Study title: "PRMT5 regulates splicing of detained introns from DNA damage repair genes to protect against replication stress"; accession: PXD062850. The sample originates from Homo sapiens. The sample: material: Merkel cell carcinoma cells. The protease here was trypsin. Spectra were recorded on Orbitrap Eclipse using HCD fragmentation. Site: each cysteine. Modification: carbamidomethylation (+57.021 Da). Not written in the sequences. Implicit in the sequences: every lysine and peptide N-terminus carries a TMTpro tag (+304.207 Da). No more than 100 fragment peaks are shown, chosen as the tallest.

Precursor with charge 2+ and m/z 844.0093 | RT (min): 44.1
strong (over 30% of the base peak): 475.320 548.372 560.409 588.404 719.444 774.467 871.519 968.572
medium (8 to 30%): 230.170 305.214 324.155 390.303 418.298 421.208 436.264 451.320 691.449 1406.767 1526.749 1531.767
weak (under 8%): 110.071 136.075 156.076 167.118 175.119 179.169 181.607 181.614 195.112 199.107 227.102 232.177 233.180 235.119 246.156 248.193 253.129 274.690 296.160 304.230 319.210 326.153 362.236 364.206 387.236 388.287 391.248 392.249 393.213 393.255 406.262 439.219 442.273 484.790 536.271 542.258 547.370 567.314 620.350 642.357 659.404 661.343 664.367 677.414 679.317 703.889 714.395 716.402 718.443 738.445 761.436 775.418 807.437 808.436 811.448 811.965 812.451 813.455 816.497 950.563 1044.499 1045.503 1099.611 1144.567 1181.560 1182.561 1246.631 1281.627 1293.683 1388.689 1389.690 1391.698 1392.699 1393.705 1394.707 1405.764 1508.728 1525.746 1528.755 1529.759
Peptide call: LGLMPPPEPK
Assignment confidence: high, 99%
Mods: only the fixed ones
Elemental formula: C66[13C]14H133N13[15N]4O19S
Share of listed intensity explained: 71%
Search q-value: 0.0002
Protein match: U4/U6 small nuclear ribonucleoprotein Prp3 (PRPF3, O43395)
Position in protein: 466-475
Order not fixed by the main ion series: none
Fragment ions: 167.118 (int PP-CO), 195.112 (int PP), 199.107 (int PE-CO), 227.102 (int PE), 305.214 (tag ion), 324.155 (int PPE), 326.153 (int MPP), 390.303 (a1), 418.298 (b1), 421.208 (int PPPE), 436.264 (y5++), 451.320 (y1), 475.320 (b2), 484.790 (y6++), 548.372 (y2), 560.409 (a3), 588.404 (b3), 659.404 (y3-H2O), 677.414 (y3), 691.449 (a4), 719.444 (b4), 774.467 (y4), 816.497 (b5), 871.519 (y5), 950.563 (y6-H2O), 968.572 (y6), 1099.611 (y7)